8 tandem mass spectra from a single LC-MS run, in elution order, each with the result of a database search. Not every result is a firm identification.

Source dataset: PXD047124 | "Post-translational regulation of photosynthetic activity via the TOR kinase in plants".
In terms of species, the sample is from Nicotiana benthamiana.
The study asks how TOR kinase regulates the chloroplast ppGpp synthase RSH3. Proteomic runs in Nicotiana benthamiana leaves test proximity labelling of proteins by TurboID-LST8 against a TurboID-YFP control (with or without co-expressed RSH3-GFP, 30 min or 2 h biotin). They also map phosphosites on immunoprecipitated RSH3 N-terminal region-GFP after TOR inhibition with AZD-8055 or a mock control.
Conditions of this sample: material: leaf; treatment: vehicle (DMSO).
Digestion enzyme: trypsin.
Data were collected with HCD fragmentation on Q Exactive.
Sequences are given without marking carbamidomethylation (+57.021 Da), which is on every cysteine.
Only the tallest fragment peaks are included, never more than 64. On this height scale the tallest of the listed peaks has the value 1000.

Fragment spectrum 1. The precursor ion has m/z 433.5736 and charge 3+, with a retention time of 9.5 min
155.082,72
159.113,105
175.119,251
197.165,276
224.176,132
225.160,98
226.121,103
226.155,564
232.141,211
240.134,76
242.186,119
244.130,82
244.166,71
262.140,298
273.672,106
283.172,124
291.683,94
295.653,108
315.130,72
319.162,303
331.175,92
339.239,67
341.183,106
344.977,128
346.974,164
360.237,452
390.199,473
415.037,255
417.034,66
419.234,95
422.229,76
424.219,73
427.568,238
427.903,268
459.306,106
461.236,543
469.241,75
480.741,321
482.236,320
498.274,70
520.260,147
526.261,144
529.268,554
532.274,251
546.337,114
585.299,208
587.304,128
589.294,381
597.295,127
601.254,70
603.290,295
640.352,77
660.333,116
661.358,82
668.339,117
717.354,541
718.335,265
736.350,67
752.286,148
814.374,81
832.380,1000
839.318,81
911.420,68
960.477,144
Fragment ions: 262.14 (y2+), 319.16 (y3+), 390.20 (y4+), 461.24 (y5+), 532.27 (y6+), 589.29 (y7+), 660.33 (y8+), 717.35 (y9+), 832.38 (y10+), 960.48 (y11+), 480.74 (y11++), 529.27 (y12++), 242.19 (b2+), 339.24 (b3+), 291.68 (b5++), 244.13 (y2-H2O+), 814.37 (y10-H2O+), 520.26 (y12-H2O++), 224.18 (b2-H2O+), 225.16 (b2-NH3+), 283.17 (b5-NH3++), 427.57 (p-H2O+++), 427.90 (p-NH3+++), 226.16 (internal PK), 315.13 (internal AAGD), 341.18 (internal PKD), 469.24 (internal PKDGA), 526.26 (internal PKDGAG)
ID: KLPKDGAGAAAGDK
Reliability: probable
Alternative assignments: KLPKDGGAAAAGDK (unlikely)
More than one peptide fits the precursor and some of the fragments.
Intensity explained: 59%
Order not shown by the fragments: K1-L2, D13-K14

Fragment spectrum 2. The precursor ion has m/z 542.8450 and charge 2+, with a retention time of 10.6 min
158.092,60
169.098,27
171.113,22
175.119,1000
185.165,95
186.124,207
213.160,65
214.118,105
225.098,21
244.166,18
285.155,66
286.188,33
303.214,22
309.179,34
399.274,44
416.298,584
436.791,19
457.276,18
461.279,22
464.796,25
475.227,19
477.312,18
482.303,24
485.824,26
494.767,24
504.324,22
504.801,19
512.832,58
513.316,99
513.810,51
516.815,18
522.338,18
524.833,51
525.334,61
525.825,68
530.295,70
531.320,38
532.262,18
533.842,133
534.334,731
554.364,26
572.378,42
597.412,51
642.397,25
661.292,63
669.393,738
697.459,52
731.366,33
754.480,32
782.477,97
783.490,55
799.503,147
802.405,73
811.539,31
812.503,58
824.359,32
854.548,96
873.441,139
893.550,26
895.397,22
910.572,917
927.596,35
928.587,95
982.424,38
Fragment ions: nothing assigned
ID: not identified

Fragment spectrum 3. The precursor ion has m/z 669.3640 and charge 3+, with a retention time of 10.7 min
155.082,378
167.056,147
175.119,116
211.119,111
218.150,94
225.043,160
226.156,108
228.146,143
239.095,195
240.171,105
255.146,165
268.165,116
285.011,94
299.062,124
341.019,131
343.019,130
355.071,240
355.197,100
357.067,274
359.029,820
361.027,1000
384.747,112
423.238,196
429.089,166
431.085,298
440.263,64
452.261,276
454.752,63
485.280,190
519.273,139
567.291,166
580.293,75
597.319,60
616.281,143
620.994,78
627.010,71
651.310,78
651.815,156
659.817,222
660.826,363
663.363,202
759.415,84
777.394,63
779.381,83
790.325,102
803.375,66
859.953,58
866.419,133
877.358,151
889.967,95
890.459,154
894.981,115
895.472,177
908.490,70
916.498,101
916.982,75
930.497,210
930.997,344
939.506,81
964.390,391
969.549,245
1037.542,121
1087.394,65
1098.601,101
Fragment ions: 218.15 (y2+), 759.42 (y8+), 969.55 (y10+), 485.28 (y10++), 1098.60 (y11+), 777.39 (y15++), 889.97 (y17++), 228.15 (b2+), 908.49 (b8+), 454.75 (b8++), 1037.54 (b9+), 519.27 (b9++), 894.98 (b17++), 930.50 (b18++), 211.12 (b2-NH3+), 663.36 (p-H2O+++), 931.00 (b18++ isotope)
ID: ARPKPQTEEPIGREGAAAK
Reliability: probable
Alternative assignments: none in contention
Intensity explained: 22%
Order not shown by the fragments: A1-R2, P3-K4, P5-E8, P10-I11, G12-A17

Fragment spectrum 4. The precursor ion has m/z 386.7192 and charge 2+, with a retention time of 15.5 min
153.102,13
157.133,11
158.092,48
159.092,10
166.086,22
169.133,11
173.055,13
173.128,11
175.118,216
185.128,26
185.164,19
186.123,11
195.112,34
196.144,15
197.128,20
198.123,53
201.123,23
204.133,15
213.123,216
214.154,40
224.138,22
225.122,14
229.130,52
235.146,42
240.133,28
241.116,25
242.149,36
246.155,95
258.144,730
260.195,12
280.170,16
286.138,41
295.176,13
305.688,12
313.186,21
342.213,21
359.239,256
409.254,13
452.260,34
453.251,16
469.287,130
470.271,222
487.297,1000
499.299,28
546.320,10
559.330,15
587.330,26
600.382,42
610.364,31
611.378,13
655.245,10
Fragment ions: 175.12 (y1+), 246.16 (y2+), 359.24 (y3+), 487.30 (y4+), 286.14 (b3+), 158.09 (y1-NH3+), 229.13 (y2-NH3+), 342.21 (y3-NH3+), 469.29 (y4-H2O+), 470.27 (y4-NH3+), 258.14 (a3+), 157.13 (internal IA-CO), 185.13 (internal IA), 214.15 (internal QI-CO), 242.15 (internal QI), 313.19 (internal QIA)
ID: STPQIAR
Reliability: possible
Alternative assignments: none in contention

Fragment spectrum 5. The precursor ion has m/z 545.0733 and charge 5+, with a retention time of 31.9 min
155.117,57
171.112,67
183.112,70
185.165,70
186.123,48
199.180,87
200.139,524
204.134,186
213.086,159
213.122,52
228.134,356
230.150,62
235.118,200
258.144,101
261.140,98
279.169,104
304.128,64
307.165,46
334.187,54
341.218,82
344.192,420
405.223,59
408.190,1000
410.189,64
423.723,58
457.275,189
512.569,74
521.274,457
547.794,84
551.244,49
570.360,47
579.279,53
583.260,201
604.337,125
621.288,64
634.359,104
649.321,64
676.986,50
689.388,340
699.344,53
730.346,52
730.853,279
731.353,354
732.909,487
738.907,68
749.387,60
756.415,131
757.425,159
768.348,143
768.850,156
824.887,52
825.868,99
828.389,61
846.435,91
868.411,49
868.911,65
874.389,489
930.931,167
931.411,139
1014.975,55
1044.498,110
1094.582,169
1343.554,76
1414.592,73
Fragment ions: nothing assigned
ID: no reliable match

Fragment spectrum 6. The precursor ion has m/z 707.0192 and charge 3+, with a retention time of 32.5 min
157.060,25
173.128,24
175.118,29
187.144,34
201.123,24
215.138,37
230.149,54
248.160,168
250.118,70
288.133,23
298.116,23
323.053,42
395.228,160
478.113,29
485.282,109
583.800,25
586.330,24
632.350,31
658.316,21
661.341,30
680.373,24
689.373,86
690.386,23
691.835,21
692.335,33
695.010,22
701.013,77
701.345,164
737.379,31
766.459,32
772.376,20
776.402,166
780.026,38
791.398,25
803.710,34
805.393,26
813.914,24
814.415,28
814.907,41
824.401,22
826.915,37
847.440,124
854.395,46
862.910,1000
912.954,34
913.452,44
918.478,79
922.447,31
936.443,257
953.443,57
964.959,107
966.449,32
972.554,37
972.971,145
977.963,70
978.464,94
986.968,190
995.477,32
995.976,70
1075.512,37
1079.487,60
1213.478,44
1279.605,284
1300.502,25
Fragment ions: 248.16 (y2+), 395.23 (y3+), 737.38 (y7+), 583.80 (y10++), 814.91 (y14++), 661.34 (b6+), 824.40 (b7+), 953.44 (b8+), 691.84 (b11++), 805.39 (b14++), 862.91 (b15++), 936.44 (b16++), 986.97 (b17++), 230.15 (y2-H2O+), 912.95 (y16-NH3++), 854.40 (b15-NH3++), 977.96 (b17-H2O++), 978.46 (b17-NH3++), 250.12 (a2+), 701.01 (p-H2O+++), 701.35 (p-NH3+++), 692.34 (b11++ isotope), 913.45 (y16-NH3++ isotope)
ID: NYGRAVYECLRGGLDFTK
Reliability: confident
Alternative assignments: none in contention
Intensity explained: 56%
Order not shown by the fragments: N1-R4, A5-V6, C9-R11, G12-L14

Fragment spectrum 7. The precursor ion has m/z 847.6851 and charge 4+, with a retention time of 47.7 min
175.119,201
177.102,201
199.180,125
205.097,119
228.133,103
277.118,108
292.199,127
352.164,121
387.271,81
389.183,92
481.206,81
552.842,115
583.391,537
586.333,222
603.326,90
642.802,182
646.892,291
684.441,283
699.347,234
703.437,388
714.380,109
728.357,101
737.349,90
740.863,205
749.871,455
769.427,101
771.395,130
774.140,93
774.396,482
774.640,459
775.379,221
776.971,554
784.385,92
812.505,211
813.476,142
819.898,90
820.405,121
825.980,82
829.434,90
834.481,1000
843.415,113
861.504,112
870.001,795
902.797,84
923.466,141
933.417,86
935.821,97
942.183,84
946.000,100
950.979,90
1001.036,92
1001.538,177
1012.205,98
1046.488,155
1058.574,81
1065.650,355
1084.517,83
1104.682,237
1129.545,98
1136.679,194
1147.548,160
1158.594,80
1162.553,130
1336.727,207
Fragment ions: nothing assigned
ID: none found

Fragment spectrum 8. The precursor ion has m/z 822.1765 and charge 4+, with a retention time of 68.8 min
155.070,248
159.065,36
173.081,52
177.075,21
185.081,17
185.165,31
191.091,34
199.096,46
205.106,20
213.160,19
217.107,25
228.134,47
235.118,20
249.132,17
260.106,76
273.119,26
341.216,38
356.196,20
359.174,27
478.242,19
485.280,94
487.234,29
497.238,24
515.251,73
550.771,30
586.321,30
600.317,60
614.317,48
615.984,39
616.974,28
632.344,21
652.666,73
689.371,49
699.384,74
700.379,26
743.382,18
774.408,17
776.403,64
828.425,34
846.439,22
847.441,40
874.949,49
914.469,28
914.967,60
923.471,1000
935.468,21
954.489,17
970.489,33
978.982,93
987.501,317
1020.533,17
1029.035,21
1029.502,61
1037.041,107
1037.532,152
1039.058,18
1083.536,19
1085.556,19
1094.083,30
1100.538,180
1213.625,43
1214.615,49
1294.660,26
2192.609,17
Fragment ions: nothing assigned
ID: not identified